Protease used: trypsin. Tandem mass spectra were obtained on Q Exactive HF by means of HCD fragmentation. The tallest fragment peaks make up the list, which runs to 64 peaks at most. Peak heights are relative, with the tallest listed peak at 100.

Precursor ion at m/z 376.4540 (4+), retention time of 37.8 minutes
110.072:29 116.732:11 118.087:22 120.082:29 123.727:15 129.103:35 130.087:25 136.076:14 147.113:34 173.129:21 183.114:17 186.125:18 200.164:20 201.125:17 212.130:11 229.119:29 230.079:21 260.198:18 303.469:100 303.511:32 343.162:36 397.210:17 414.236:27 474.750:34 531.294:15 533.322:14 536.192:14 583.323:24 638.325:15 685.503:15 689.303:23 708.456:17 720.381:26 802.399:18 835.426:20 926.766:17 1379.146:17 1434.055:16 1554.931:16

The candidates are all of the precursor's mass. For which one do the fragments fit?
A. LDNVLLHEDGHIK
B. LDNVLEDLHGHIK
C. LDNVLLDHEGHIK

C, LDNVLLDHEGHIK.

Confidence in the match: 99%
Identified fragments: {"imm. H": 110.07, "y1-H2O": 129.10, "y1-NH3": 130.09, "y1": 147.11, "a2": 201.13, "b2": 229.12, "y2": 260.20, "b3": 343.16, "y8++": 474.75, "y9++": 531.29, "y5": 583.32, "y6": 720.38}